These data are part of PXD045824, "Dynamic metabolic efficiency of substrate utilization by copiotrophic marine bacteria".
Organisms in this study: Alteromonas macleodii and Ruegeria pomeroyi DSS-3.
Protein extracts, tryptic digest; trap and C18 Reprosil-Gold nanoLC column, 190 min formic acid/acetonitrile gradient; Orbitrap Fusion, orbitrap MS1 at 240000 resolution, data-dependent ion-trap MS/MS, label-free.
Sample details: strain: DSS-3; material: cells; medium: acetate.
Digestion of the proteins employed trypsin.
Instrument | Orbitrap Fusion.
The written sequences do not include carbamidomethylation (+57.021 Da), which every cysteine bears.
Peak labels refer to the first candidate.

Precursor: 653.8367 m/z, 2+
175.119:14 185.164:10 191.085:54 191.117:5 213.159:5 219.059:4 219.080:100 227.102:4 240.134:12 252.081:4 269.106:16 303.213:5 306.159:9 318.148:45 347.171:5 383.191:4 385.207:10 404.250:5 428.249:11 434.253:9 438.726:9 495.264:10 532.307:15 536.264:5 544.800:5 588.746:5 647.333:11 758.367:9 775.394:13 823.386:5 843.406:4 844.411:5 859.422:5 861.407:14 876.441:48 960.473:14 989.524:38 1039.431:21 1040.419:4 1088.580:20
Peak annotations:
219.080  b_2
191.085  a_2
876.441  y_7
318.148  b_3
989.524  y_8
532.307  y_4
775.394  y_6
647.333  y_5
185.164  int VL-CO
495.264  y_8++
758.367  y_6-NH3
438.726  y_7++
404.250  y_3
544.800  y_9++
213.159  int VL
859.422  y_7-NH3
Match: SMVLTQDQKEK
How sure: 99%
Mods: none | Elemental formula: C54H95N15O20S | Calculated mass: 1305.6599 Da | Intensity explained: 65% | Bond coverage: 7 of 10 | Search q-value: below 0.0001 | From protein: ATP-dependent zinc metalloprotease FtsH (ftsH, Q5LNU8) | Position in protein: 404-414